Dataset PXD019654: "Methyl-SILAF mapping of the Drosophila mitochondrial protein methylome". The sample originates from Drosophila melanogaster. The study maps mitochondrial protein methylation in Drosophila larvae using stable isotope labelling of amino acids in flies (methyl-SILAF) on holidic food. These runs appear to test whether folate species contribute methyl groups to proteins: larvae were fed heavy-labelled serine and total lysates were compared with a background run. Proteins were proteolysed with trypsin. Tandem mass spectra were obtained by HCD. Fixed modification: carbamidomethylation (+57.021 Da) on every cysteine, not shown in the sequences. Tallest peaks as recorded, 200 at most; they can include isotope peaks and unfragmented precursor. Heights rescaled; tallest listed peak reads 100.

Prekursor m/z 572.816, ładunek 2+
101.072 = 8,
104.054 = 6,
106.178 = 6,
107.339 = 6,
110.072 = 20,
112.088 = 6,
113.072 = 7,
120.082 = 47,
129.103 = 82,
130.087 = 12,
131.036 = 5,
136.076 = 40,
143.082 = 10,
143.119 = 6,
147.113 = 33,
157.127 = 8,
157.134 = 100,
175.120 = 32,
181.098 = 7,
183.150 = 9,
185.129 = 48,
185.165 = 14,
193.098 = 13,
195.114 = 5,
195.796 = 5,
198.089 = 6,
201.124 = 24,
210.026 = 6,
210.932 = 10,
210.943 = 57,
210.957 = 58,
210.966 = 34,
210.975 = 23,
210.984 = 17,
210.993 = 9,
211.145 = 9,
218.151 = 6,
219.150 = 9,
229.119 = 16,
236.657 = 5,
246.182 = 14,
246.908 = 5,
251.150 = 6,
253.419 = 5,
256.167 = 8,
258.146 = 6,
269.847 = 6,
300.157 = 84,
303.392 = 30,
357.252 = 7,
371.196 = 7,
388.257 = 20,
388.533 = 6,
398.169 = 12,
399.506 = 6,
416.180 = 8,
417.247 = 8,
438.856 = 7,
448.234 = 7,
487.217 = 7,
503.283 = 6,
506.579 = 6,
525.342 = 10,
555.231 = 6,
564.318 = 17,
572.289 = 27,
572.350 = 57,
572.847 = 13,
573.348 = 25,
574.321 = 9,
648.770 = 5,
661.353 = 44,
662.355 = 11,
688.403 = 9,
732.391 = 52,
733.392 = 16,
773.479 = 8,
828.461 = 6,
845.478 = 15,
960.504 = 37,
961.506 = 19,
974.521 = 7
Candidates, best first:
* ALDLASADAAVK (high, 99%)
Share of listed intensity explained: 40%
Bonds covered: 8 of 11
Observed mass: 1143.617 Da
Order not fixed by the main ion series: A1-L2, S6-A7
Peak identities:
129.10: y1-H2O
130.09: y1-NH3
147.11: y1
157.13: a2
185.13: b2
246.18: y2
300.16: b3
388.26: y4
503.28: y5
661.35: y7
662.36: y7 isotope
732.39: y8
733.39: y8 isotope
845.48: y9
960.50: y10
961.51: y10 isotope